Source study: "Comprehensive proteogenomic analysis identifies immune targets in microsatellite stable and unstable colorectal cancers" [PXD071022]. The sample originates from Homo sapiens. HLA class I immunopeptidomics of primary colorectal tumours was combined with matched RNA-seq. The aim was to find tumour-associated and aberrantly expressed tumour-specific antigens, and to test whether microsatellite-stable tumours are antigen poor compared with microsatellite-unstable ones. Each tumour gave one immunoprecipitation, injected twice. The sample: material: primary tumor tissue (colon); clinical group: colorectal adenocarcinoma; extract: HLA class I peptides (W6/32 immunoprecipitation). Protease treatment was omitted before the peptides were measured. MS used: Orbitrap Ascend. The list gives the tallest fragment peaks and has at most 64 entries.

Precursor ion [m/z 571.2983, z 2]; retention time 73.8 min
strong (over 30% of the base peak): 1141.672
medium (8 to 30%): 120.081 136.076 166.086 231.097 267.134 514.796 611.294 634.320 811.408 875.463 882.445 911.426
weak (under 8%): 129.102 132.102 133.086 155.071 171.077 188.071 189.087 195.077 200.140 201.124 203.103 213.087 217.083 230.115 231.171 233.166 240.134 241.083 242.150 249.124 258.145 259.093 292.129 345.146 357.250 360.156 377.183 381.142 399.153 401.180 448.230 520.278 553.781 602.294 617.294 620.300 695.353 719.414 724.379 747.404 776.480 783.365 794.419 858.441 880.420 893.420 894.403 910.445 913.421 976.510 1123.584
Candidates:
#1 KEYVNIQTF - high
Modifications: none | Elemental formula: C53H80N12O16 | Theoretical neutral mass: 1140.5815 Da | Bonds covered: 6 of 8 | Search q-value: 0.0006 | Observed mass: 1140.582 Da
Labelled peaks: {"166.086": "y(1)", "267.134": "y(2)", "258.145": "b(2)", "520.278": "b(4)", "634.320": "b(5)", "747.404": "b(6)", "875.463": "b(7)", "976.510": "b(8)", "249.124": "y(2)-18", "377.183": "y(3)-18", "240.134": "b(2)-18", "617.294": "b(5)-17", "858.441": "b(7)-17", "719.414": "a(6)", "120.081": "F immonium", "136.076": "Y immonium"}
Likely co-fragmented peptide: EEASIYSRW (2+), giving b(2) 259.093, y(3) 448.230, y(4) 611.294, y(5) 724.379, y(6) 811.408, y(7) 882.445